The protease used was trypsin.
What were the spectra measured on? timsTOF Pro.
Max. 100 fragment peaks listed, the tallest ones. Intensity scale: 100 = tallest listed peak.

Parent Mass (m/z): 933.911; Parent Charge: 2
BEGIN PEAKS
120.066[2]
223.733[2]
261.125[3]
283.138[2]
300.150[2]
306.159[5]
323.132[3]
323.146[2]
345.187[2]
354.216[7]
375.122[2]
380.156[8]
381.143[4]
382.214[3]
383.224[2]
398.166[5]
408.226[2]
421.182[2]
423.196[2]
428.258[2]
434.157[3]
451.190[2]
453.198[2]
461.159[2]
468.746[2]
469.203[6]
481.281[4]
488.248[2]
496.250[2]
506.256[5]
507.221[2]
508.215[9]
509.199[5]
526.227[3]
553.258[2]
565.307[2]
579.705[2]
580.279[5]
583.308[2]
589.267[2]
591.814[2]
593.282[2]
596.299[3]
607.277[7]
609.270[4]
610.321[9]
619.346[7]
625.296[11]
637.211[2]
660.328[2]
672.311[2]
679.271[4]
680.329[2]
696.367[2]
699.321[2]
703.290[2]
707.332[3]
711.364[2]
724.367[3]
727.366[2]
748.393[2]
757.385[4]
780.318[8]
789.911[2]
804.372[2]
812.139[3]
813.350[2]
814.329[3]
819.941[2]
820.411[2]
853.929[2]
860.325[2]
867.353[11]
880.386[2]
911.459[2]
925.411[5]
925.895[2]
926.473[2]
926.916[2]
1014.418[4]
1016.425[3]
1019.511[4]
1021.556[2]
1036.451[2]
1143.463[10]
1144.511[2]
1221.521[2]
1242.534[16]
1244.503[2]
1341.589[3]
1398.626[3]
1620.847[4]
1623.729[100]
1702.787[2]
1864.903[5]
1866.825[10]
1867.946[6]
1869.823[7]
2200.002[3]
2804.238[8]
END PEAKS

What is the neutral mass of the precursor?
The expression (m/z − 1.00728) × 2 evaluates to 1865.807 Da.

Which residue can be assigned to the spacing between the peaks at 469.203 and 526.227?
The residue matching the gap of 57.024 is glycine (G), residue mass 57.021.

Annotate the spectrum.
int. PGAG at 283.138, y_2 at 306.159, b_3-H2O at 323.132, b_4-H2O at 380.156, b_4-NH3 at 381.143, b_4 at 398.166, y_3 at 421.182, b_5-H2O at 451.190, b_5 at 469.203, b_6-H2O at 508.215, b_6-NH3 at 509.199, b_6 at 526.227, b_7-H2O at 607.277, b_7 at 625.296, y_5 at 679.271, a_8 at 696.367, b_8-NH3 at 707.332, b_8 at 724.367, y_6 at 780.318, y_7 at 867.353, p-NH3^2 at 925.411, y_8 at 1014.418, y_9 at 1143.463, y_10 at 1242.534, y_11 at 1341.589, y_12 at 1398.626, y_15 at 1623.729, p at 1866.825

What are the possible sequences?
ENPGAGVVEFSTEEDMR
Confidence: confident, 99%
Other possibilities: none

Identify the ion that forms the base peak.
The annotation at m/z 1623.729 is y_15, which stands for the last 15 residues (PGAGVVEFSTEEDMR), charge 1+.

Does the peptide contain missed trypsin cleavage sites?
No site was missed.

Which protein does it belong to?
Pre-mRNA-splicing factor srp2 (srp2, P78814), residues 132 to 148.

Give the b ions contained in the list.
b4, b5, b6, b7 and b8.